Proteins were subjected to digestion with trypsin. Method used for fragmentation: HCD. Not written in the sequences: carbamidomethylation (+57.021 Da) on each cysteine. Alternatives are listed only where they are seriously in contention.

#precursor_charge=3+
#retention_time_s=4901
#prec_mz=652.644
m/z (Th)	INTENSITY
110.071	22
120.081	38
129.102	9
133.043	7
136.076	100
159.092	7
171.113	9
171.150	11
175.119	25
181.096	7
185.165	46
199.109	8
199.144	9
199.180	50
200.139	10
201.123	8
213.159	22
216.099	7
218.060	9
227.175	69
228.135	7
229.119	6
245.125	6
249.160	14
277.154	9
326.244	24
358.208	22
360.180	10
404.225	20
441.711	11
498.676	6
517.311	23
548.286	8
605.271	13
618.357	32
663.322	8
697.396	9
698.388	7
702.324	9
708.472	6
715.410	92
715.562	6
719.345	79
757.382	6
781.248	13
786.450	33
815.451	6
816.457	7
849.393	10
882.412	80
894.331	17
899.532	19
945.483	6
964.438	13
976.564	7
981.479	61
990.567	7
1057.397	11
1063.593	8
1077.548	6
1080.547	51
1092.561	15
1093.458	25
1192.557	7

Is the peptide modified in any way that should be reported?
Yes, namely deamidation on Q5 and oxidation on M7.

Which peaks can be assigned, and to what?
175.119 = y1 +R, 404.225 = y4 +AAS, 517.311 = y5 +L, 618.357 = y6 +T, 715.410 = y7 +P, 358.208 = y7^2, 786.450 = y8 +A, 899.532 = y9 +L, 218.060 = b2 +GC, 781.248 = b7, 894.331 = b8 +I, 1057.397 = b9 +Y, 245.125 = y2-17, 697.396 = y7-18, 698.388 = y7-17, 133.043 = immonium C(cam), 136.076 = immonium Y

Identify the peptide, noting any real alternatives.
  GCGEQ(deam)TM(ox)IYLAPTLAASR (95%)

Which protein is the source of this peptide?
Complement C4-A (C4A, P0C0L4), residues 1009 to 1026 (not unique: other genes encoding it, 1).

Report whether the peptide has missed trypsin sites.
Count: 0.